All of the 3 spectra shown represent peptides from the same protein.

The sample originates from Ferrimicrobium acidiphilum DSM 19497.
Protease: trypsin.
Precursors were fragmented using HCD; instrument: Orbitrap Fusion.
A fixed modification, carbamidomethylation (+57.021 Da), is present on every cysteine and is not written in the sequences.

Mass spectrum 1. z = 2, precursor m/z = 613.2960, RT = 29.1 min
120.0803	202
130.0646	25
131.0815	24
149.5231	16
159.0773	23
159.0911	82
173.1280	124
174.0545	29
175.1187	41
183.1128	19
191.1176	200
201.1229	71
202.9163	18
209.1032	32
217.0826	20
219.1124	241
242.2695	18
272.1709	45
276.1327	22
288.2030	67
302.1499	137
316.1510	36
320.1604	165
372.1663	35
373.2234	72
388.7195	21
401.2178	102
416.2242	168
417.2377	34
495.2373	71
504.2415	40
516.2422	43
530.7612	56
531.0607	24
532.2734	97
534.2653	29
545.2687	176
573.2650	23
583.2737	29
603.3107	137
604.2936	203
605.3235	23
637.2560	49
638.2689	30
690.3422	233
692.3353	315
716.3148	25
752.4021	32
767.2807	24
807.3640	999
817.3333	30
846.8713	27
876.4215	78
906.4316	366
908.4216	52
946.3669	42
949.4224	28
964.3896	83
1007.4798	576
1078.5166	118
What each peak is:
| m/z | ion |
|---|---|
| 175.1187 | y1 +R |
| 272.1709 | y2 +P |
| 416.2242 | y4 +GS |
| 545.2687 | y5 +Q(deam) |
| 692.3353 | y6 +F |
| 807.3640 | y7 +D |
| 906.4316 | y8 +V |
| 1007.4798 | y9 +T |
| 504.2415 | y9++ |
| 1078.5166 | y10 +A |
| 219.1124 | b2 +FA |
| 320.1604 | b3 +T |
| 495.2373 | y9-H2O++ |
| 530.7612 | y10-H2O++ |
| 302.1499 | b3-H2O |
| 401.2178 | b4-H2O |
| 516.2422 | b5-H2O |
| 191.1176 | a2 |
| 604.2936 | prec-H2O++ |
| 173.1280 | internal TV-CO |
| 183.1128 | internal TV-H2O |
| 201.1229 | internal TV |
| 316.1510 | internal TVD |
| 120.0803 | imm F |
Rank 1: FATVDFQ(deam)GSPR [secure]

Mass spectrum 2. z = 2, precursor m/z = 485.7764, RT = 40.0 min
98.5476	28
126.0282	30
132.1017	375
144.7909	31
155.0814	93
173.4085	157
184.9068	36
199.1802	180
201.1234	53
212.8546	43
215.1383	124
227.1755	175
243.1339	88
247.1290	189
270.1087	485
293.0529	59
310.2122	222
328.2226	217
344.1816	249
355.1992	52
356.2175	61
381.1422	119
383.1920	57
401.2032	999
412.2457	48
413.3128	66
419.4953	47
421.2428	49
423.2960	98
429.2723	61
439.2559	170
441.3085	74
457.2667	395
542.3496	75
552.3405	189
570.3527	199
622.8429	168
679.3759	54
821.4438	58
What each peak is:
| m/z | ion |
|---|---|
| 132.1017 | y1 +L |
| 247.1290 | y2 +D |
| 401.2032 | y4 +PG |
| 227.1755 | b2 +IL |
| 328.2226 | b3 +T |
| 441.3085 | b4 +L |
| 570.3527 | b5 +E |
| 383.1920 | y4-H2O |
| 310.2122 | b3-H2O |
| 423.2960 | b4-H2O |
| 552.3405 | b5-H2O |
| 821.4438 | b8-H2O |
| 199.1802 | a2 |
| 413.3128 | a4 |
| 155.0814 | internal PG |
| 215.1383 | internal LT |
| 243.1339 | internal LE |
| 270.1087 | internal PGD |
| 344.1816 | internal TLE |
| 457.2667 | internal LTLE |
Rank 1: ILTLEPGDL [secure]

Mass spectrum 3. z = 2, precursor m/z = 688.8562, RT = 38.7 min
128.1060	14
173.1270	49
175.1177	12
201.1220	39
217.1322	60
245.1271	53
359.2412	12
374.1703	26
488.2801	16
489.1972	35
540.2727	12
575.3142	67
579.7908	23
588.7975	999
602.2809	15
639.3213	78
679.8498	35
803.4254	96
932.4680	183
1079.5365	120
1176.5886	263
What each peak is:
| m/z | ion |
|---|---|
| 175.1177 | y1 +R |
| 359.2412 | y3 +AL |
| 488.2801 | y4 +E |
| 575.3142 | y5 +S |
| 803.4254 | y7 +DL |
| 932.4680 | y8 +Q(deam) |
| 1079.5365 | y9 +F |
| 540.2727 | y9++ |
| 1176.5886 | y10 +P |
| 588.7975 | y10++ |
| 639.3213 | y11++ +T |
| 201.1220 | b2 +VT |
| 579.7908 | y10-H2O++ |
| 173.1270 | a2 |
| 679.8498 | prec-H2O++ |
| 217.1322 | internal PF-CO |
| 245.1271 | internal PF |
| 374.1703 | internal PFQ(deam) |
| 489.1972 | internal PFQ(deam)D |
| 602.2809 | internal PFQ(deam)DL |
Rank 1: VTPFQ(deam)DLSEALR [secure]

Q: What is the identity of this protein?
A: Ureidoglycolate lyase (FEAC_00460, A0A0D8FY25).

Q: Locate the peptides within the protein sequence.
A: FATVDFQGSPR (3-13), VTPFQDLSEALR (24-35), ILTLEPGDL (226-234).

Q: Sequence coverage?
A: Of the 281 residues in the protein, the peptides cover 32, or 11%.